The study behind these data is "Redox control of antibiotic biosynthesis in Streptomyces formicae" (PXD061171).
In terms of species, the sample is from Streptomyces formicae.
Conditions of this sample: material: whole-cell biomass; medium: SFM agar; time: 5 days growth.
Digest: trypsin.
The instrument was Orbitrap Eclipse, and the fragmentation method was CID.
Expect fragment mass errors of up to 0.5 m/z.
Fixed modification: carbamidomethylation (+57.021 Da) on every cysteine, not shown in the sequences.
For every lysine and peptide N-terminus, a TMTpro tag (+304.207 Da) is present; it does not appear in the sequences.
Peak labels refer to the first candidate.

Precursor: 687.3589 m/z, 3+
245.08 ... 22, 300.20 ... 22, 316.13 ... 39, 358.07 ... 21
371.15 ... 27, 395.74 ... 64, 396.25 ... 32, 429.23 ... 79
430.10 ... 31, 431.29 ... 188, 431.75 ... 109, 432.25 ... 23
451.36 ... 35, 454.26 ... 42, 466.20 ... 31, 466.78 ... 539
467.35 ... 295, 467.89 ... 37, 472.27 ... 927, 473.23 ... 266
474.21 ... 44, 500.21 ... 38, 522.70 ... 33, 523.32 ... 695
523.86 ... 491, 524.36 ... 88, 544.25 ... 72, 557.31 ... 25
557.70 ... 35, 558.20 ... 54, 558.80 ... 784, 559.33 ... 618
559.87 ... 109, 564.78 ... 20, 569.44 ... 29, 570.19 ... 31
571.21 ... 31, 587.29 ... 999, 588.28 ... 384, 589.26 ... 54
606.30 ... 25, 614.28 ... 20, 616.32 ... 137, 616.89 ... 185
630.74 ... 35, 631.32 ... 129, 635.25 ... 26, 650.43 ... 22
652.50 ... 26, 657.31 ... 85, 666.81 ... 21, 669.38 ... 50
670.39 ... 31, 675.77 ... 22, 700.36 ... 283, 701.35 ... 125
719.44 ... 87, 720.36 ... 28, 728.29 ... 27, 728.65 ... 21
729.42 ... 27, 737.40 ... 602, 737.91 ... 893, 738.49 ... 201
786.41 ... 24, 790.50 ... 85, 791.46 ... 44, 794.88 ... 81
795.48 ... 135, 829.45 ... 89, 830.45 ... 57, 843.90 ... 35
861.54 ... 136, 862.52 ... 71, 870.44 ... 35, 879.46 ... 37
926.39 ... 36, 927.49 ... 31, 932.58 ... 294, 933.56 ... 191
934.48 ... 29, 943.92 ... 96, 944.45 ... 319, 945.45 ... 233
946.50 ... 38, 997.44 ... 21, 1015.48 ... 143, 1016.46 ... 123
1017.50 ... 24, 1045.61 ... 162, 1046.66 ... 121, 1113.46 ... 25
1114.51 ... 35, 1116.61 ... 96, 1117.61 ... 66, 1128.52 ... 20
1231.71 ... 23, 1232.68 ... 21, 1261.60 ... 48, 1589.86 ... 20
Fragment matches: y5 at 587.29; y4 at 472.27; b8²⁺ at 558.80; b7²⁺ at 523.32; b11²⁺ at 737.40; b6²⁺ at 466.78; y5 iso1 at 588.28; y8 at 944.45; b6 at 932.58; y6 at 700.36; y4 iso1 at 473.23; y8 iso1 at 945.45; b6 iso1 at 933.56; b5²⁺ at 431.29; b7 at 1045.61; y9 at 1015.48; b9²⁺ at 616.32; b5 at 861.54; y6 iso1 at 701.35; b7 iso1 at 1046.66; b15²⁺ at 943.92; b8 at 1116.61; y7 at 829.45; b3 at 719.44; b4 at 790.50; b12²⁺ at 794.88; b5 iso1 at 862.52; b8 iso1 at 1117.61; y7 iso1 at 830.45; b4 iso1 at 791.46; y4-H2O at 454.26; y8-H2O at 926.39; b3 iso1 at 720.36; b2 at 606.30; b9 at 1231.71; b9 iso1 at 1232.68; y9-H2O at 997.44; y10 at 1128.52; y10²⁺ at 564.78
Proposed peptides:
  DWLAAALADELDPAER (99%)
Calculated monoisotopic mass: 2059.0547 Da
Cleavages seen: 12 of 15
Protein match: Transcriptional regulator, MarR family (KY5_0342c, A0A291Q0U7)
Protein's organism: Streptomyces formicae
Precursor neutral mass: 2059.055 Da
Order not fixed by the main ion series: D1-W2, P13-E15